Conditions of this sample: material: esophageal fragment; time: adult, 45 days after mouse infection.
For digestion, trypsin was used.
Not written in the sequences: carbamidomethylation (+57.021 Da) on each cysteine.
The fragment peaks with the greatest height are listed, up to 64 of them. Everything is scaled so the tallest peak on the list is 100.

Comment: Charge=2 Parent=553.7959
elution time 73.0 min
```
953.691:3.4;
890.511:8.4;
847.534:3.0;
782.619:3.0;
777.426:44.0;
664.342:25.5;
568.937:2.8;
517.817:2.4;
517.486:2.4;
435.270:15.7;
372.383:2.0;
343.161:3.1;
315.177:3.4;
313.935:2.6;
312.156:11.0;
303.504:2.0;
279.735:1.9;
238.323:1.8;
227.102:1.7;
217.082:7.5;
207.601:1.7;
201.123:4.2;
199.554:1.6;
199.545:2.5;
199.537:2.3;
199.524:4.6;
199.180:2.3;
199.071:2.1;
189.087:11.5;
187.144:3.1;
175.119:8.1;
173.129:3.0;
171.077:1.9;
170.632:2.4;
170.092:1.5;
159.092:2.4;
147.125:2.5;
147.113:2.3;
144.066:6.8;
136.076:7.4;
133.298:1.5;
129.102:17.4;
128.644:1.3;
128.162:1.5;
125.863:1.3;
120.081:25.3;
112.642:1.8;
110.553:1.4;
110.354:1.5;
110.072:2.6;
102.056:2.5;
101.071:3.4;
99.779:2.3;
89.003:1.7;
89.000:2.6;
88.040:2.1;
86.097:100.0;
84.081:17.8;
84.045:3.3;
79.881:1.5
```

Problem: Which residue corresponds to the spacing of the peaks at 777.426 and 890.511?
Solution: Gap: 113.085 | Match: leucine or isoleucine (L/I) | Residue mass: 113.084

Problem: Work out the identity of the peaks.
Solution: imm L/I at 86.097, y(6) at 777.426, y(5) at 664.342, imm F at 120.081, y(3) at 435.270, a(2) at 189.087, b(3)-H2O at 312.156, y(7) at 890.511, y(1) at 175.119, b(2) at 217.082, internal LND at 343.161, a(1) at 88.040, b(2)-H2O at 199.071

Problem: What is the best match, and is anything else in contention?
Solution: DTILNDLFR, confident, 98%

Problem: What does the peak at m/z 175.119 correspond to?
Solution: The signal at m/z 175.119 corresponds to y(1), namely the last residue (R), charge 1+.

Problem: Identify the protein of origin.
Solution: Ran binding protein 9-related (A0A3Q0KRC5), residues 394 to 402; it is shared, with other genes numbering 1.

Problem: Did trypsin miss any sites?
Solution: None present.